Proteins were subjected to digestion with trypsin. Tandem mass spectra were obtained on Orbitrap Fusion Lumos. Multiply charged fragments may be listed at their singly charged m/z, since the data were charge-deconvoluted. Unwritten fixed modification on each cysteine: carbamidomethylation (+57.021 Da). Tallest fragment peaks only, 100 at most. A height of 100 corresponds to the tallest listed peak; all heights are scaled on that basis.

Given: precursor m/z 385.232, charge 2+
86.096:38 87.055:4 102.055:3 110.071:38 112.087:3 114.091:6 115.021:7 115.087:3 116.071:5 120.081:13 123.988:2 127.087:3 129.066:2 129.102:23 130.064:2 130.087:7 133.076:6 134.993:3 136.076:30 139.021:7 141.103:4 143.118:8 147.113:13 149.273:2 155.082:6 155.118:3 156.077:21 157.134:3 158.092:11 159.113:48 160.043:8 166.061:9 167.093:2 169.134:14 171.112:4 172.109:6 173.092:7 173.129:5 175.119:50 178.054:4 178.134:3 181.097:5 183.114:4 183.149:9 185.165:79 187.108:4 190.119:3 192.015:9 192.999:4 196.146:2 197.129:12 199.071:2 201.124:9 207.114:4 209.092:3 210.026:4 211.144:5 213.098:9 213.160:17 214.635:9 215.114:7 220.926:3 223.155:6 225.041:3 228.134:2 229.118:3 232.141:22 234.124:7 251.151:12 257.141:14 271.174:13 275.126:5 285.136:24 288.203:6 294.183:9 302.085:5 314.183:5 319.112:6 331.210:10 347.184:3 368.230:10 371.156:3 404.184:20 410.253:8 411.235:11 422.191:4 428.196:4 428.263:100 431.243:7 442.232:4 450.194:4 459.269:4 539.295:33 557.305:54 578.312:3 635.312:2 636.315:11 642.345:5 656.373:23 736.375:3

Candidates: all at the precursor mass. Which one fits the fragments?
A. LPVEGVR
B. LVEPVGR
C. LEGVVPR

Candidate B, LVEPVGR. Compare the matched b and y ions: 4 for A, 8 for B and 2 for C.

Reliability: confident
Peak labels:
ion	m/z
imm L/I	86.096
imm E	102.055
imm R-17	112.087
y1-17	158.092
int(PV-28)	169.134
y1	175.119
a2	185.165
int(PV)	197.129
int(VE-28)	201.124
b2	213.160
y4(2+)	214.635
y2-17	215.114
int(VE)	229.118
y2	232.141
y3-17	314.183
y3	331.210
y4-18	410.253
y4-17	411.235
y4	428.263
y5-18	539.295
y5	557.305
y6	656.373